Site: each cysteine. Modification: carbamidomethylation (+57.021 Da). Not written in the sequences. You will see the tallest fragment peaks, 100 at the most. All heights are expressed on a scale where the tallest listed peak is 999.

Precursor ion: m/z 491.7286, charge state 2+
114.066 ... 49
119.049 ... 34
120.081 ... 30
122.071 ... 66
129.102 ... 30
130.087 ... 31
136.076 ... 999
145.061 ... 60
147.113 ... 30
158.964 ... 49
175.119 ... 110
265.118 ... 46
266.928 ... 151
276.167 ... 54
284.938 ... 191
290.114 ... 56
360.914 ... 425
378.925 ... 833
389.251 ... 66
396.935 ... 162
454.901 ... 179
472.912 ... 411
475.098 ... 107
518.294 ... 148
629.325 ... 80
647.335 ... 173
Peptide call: DGYEELTR 99%
PTMs: none | Monoisotopic mass: 981.4403 Da | Mass error: +2.3 ppm | Source protein: Protein AMBP (Ambp, Q64240) | Measured neutral mass: 981.443 Da | Cleavage: one end was not made by the enzyme | Order not fixed by the main ion series: D1-Y3
Peak labels: immonium Y at 136.08 | y5+ at 647.34 | y4+ at 518.29 | y1+ at 175.12 | y5-H2O+ at 629.33 | y3+ at 389.25 | a2+ at 145.06 | y2+ at 276.17

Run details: Sample: Rattus norvegicus. Recorded for this sample: method: nanoLC-MS/MS, data-dependent acquisition, label-free. Proteins were digested with trypsin.